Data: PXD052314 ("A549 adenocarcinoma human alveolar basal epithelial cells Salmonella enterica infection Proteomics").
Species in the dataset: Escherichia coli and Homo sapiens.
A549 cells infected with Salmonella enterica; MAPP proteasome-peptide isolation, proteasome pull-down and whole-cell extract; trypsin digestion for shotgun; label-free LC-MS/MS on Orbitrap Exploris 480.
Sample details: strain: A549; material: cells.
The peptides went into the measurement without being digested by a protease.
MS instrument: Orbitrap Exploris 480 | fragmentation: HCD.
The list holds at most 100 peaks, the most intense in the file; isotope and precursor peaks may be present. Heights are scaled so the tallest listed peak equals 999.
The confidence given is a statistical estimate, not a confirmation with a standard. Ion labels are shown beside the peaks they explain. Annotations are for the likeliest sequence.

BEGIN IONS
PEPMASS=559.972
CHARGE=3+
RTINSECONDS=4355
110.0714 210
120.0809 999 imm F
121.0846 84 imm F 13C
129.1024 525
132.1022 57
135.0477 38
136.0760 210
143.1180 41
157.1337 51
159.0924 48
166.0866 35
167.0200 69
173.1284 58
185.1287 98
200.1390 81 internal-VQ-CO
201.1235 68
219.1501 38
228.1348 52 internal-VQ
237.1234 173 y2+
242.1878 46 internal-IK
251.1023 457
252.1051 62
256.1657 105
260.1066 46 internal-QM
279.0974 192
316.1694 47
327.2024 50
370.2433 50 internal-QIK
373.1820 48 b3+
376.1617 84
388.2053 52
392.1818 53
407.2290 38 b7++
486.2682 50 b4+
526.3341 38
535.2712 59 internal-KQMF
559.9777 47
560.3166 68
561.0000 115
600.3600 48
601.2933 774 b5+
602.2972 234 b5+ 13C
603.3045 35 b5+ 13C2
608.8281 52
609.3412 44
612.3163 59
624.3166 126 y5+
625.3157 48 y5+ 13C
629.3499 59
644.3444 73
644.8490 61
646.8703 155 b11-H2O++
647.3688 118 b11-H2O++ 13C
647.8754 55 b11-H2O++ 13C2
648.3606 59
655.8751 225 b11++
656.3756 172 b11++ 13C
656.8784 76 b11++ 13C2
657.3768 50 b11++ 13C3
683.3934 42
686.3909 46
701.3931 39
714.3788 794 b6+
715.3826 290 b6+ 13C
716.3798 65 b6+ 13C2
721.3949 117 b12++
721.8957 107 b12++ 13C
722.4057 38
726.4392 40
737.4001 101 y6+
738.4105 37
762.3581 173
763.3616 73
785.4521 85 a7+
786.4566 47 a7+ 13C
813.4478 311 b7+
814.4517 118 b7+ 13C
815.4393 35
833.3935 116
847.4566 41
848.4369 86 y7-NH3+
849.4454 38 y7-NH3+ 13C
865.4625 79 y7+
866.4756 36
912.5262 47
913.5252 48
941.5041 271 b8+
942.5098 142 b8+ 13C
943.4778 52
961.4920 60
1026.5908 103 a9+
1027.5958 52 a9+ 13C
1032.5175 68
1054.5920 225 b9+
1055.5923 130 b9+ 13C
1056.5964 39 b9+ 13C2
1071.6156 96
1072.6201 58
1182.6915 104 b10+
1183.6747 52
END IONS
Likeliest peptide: RSEIDLVQIKQMFA
Match probability: 0.99
Explained intensity: 61%
Precursor neutral mass: 1676.894 Da
Stretches of unproven order: R1-E3, F13-A14
Probable second peptide in the scan: DYLAALAKAPFAAHGY (3+, m/z 560.29): 279.0974 b2+, 376.1617 y3+, 392.1818 b3+, 762.3581 y7+, 833.3935 y8+, 961.4920 y9+